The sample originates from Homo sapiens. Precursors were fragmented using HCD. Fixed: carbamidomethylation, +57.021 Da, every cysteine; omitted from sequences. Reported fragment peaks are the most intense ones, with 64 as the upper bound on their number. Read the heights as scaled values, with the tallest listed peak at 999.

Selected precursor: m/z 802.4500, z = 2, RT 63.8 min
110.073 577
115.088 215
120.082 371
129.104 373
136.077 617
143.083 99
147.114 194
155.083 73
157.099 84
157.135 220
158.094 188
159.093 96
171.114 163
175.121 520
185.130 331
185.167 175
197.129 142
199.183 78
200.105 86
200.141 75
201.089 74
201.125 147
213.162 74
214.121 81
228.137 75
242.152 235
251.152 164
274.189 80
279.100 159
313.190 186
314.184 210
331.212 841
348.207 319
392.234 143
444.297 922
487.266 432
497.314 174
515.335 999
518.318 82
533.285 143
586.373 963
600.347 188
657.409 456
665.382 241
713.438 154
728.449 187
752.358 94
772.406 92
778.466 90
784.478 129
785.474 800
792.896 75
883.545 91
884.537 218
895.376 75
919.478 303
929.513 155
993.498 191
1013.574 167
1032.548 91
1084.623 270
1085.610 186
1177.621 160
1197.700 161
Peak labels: y1 (175.12) | y2 (274.19) | y3 (331.21) | y4 (444.30) | y5 (515.34) | y6 (586.37) | y7 (657.41) | y8 (728.45) | y9 (785.47) | y10 (884.54) | y11 (1013.57) | y12 (1084.62) | y13 (1197.70) | y1-17 (158.09) | y3-17 (314.18) | int AA-28 (115.09) | int VG-28 (129.10) | int AA (143.08) | int VG (157.10) | int IA-28 (157.14) | int LG (171.11) | int IA (185.13) | int GAA (200.11) | int NL-28 (200.14) | int AE (201.09) | int AAA (214.12) | int NL (228.14) | int ALG (242.15) | int AALG (313.19) | Imm-H (110.07)
Peptide matches: {"(+42.01)-HNLIAEVGAAAALGVR": 0.99}
Theoretical neutral mass: 1602.8842 Da
Mass error: +0.8 ppm
Explained intensity: 63%
Bonds covered: 13 of 15
Measured neutral mass: 1602.885 Da
Order taken from the database: H1-L3